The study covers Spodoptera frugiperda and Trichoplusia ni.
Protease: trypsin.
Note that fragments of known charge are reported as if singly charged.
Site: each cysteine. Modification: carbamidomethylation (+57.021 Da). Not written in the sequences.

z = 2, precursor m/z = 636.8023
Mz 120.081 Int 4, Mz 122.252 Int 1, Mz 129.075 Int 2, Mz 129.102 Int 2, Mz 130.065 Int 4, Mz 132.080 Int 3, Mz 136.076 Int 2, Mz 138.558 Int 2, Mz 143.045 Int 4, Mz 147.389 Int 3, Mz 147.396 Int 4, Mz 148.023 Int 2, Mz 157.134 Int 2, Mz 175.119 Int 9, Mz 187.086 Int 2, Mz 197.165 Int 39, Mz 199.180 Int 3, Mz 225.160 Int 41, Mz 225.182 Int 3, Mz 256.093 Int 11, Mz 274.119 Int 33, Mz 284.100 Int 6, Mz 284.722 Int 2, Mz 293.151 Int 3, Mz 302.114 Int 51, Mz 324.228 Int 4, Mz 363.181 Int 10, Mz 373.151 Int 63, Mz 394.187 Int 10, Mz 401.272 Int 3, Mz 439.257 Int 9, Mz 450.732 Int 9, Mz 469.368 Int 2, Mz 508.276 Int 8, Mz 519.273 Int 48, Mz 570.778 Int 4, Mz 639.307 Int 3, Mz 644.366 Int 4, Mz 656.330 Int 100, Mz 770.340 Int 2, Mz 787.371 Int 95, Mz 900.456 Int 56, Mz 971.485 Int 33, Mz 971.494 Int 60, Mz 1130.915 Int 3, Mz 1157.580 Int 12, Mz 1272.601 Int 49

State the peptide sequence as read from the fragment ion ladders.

Precursor neutral mass is 1271.590 Da (m/z 636.8023, charge state 2+).

y series (read from the C-terminus; start 19.018, water plus a proton):
y1 175.119: +156.101 = R
y3 363.181: +188.062 = a gap, perhaps G + M, or S + T
y ion 519.273: +156.092 = a gap, perhaps R, or G + V
y ion 656.330: +137.057 = H
y ion 787.371: +131.041 = M
y ion 900.456: +113.085 = L/I
y ion 971.494: +71.038 = A
y ion 1157.580: +186.086 = W
Delta mass, final y ion to intact peptide (MH+): 115.02 = D

b series, read from the N-terminus, beginning at a proton (1.007):
b2 302.114: +301.107 = a gap, perhaps D + W
b3 373.151: +71.037 = A

From these steps alone: DWALMH<gap 156.092><gap 188.062>R. Any L could be I.

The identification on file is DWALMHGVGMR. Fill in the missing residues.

156.092 Da is GV, whose residues add up to 156.090.
188.062 Da is GM, whose residues add up to 188.062.
The whole peptide comes to 1271.590 Da, against 1271.590 measured.

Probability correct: 99%
Peak assignments: 175.12 -> y1, 274.12 -> a2, 284.10 -> b2-H2O, 302.11 -> b2, 363.18 -> y3, 373.15 -> b3, 394.19 -> y7^2, 450.73 -> y8^2, 519.27 -> y5, 570.78 -> y10-NH3^2, 639.31 -> y6-NH3, 656.33 -> y6, 770.34 -> y7-NH3, 787.37 -> y7, 900.46 -> y8, 971.49 -> y9, 1157.58 -> y10, 1272.60 -> precursor